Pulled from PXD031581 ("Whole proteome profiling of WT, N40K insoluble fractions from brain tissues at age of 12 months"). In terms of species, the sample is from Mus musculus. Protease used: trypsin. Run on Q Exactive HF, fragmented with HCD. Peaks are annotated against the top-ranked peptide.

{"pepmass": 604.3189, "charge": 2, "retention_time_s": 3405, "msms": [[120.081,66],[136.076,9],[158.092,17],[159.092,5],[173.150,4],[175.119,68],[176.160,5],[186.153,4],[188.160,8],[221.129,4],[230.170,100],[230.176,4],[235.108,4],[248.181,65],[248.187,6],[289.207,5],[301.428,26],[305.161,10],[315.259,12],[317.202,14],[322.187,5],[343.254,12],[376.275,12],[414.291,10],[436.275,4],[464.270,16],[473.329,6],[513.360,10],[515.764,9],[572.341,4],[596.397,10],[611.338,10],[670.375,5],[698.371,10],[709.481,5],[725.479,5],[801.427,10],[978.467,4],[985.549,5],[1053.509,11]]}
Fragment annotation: imm(F) 120.081, y1-NH3 158.092, y1 175.119, whole tag 230.170, a1 289.207, y2-NH3 305.161, b1 317.202, y2 322.187, a2 436.275, b2 464.270, b3 611.338, a4 670.375, b4 698.371
Rank 1: [TMT6plex]-SFFSSTFR
Posterior probability: 0.99
PTMs: a TMT 6/10/11-plex tag on the N-terminus; Share of listed intensity explained: 55%; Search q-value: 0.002; Protein: Exophilin-5 (Exph5, Q0VAV2); Position in protein: 455-462; Organism: Mus musculus; Neutral mass: 1206.623 Da; Residues whose order the peaks leave open: S5-T6